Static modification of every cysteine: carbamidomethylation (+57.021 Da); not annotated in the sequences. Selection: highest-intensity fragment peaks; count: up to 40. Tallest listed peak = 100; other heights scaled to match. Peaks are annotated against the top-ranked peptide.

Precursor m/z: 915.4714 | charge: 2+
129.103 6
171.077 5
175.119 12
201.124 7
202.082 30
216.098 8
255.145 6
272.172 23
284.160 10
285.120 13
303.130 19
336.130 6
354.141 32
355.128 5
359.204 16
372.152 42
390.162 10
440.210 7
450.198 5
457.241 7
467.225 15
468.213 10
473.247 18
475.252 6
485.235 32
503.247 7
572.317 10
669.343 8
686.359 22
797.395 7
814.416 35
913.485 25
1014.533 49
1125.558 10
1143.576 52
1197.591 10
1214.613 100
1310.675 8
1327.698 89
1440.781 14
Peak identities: 175.119 y1, 201.124 SI internal, 202.082 b2, 216.098 NT internal, 255.145 y2-NH3, 272.172 y2, 285.120 b3-H2O, 303.130 b3, 359.204 y3, 372.152 b4-H2O, 390.162 b4, 473.247 y4, 475.252 a5, 485.235 b5-H2O, 503.247 b5, 572.317 y5, 686.359 y6, 797.395 y7-NH3, 814.416 y7, 913.485 y8, 1014.533 y9, 1125.558 y10-H2O, 1143.576 y10, 1197.591 y11-NH3, 1214.613 y11, 1310.675 y12-NH3, 1327.698 y12, 1440.781 y13
ID: SNTSIIAETVQNVNSPR (secure)
Mods: none | Chemical formula: C75H128N24O29 | Precursor error: +0.2 ppm | Intensity explained: 85% | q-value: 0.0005 | Residues whose order the peaks leave open: S1-N2

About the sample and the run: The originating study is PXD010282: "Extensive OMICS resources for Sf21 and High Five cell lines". Species listed for the study: Spodoptera frugiperda and Trichoplusia ni. Experimental condition: strain: Sf21; material: cells; extract: tryptic peptides, high pH reversed-phase prefractionated; method: MaxQuant Andromeda peak list, HCD FTMS. The digesting enzyme was trypsin. Fragments with a clear isotope pattern were recalculated as singly charged ions.